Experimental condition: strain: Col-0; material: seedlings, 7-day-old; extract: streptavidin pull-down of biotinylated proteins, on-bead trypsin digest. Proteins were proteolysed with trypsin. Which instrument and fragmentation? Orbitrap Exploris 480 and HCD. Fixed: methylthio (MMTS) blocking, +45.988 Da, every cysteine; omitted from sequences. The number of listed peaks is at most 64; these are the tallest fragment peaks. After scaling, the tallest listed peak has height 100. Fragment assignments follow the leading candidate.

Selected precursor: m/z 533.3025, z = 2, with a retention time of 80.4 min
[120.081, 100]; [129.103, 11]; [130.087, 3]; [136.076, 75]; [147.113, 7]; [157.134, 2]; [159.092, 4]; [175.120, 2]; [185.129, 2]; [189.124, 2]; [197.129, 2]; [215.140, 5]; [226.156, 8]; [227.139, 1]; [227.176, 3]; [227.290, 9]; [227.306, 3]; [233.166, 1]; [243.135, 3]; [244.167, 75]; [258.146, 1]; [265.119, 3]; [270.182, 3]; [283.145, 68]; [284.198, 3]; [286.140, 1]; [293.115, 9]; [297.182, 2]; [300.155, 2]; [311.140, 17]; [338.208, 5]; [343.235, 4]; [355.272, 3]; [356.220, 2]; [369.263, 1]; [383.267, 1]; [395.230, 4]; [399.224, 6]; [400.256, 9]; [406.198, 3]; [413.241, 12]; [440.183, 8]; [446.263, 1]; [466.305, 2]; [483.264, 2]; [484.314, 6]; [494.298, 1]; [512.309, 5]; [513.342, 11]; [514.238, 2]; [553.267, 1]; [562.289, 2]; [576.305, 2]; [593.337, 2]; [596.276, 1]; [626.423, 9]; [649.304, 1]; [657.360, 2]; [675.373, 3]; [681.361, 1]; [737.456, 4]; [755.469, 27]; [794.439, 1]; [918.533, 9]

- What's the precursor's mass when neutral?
  Multiplying (m/z − 1.00728) by 2 gives a neutral mass of 1064.590 Da.

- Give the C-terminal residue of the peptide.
  Lysine, symbol K.

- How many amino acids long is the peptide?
  Residues: 9.

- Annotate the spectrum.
  120.081 imm. F; 129.103 y1-H2O; 130.087 y1-NH3; 136.076 imm. Y; 147.113 y1; 197.129 internal VP; 215.140 internal EI-CO; 226.156 y2-H2O; 227.139 y2-NH3; 227.176 internal IL; 243.135 internal EI; 244.167 y2; 265.119 internal YE-CO; 270.182 internal LGV; 283.145 a2; 284.198 internal ILG; 293.115 internal YE; 311.140 b2; 338.208 internal EIL-H2O; 343.235 y3; 356.220 internal EIL; 383.267 internal ILGV; 400.256 y4; 406.198 internal YEI; 413.241 internal EILG; 440.183 b3; 513.342 y5; 553.267 b4; 626.423 y6; 737.456 y7-H2O; 755.469 y7; 918.533 y8

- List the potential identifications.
  FYEILGVPK (confident, 99%)